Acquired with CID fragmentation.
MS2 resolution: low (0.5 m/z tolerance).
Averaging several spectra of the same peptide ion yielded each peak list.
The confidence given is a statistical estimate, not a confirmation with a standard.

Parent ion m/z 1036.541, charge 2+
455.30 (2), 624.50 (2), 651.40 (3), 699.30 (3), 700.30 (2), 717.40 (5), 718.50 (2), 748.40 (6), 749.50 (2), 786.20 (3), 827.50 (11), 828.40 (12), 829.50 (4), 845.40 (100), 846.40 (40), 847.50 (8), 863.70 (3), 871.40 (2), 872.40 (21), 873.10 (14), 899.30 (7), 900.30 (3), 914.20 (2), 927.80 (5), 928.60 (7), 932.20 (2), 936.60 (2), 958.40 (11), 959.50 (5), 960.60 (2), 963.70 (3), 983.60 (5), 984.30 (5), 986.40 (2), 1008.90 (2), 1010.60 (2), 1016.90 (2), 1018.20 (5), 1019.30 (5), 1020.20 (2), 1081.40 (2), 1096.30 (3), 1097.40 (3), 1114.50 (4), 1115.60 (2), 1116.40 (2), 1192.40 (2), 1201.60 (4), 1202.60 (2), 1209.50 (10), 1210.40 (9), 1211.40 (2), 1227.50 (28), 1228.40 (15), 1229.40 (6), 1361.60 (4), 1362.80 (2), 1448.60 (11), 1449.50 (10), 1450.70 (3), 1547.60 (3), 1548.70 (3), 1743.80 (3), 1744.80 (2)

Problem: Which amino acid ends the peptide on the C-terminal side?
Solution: It is lysine (K).

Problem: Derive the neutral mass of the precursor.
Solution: Computed: 2071.067 Da. Method: (m/z − 1.00728) × 2.

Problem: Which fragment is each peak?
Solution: 455.30 y4, 651.40 y6, 748.40 y7, 845.40 y8, 958.40 y9, 1201.60 y11, 1361.60 y12, 1448.60 y13, 1547.60 y14, 1743.80 y16, 872.40 y16²⁺, 936.60 y17²⁺, 871.40 b8, 1114.50 b10, 1227.50 b11, 827.50 y8-H2O, 828.40 y8-NH3, 1209.50 b11-H2O, 749.50 y7 13C, 829.50 y8-NH3 13C, 846.40 y8 13C, 959.50 y9 13C, 1115.60 b10 13C, 1202.60 y11 13C, 1210.40 b11-H2O 13C, 1228.40 b11 13C, 1449.50 y13 13C, 1548.70 y14 13C, 1744.80 y16 13C

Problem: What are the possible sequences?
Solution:
1. SLQPVVSC[Carbamidomethyl]GWLPPPVNGHK (very strong)

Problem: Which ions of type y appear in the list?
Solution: y4, y6, y7, y8, y9, y11, y12, y13, y14, y16 and y17.

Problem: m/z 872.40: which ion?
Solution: The ion observed at m/z 872.40 is y16²⁺. It represents the last 16 residues (PVVSCGWLPPPVNGHK), charge 2+.

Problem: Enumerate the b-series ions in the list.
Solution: b8, b10 and b11.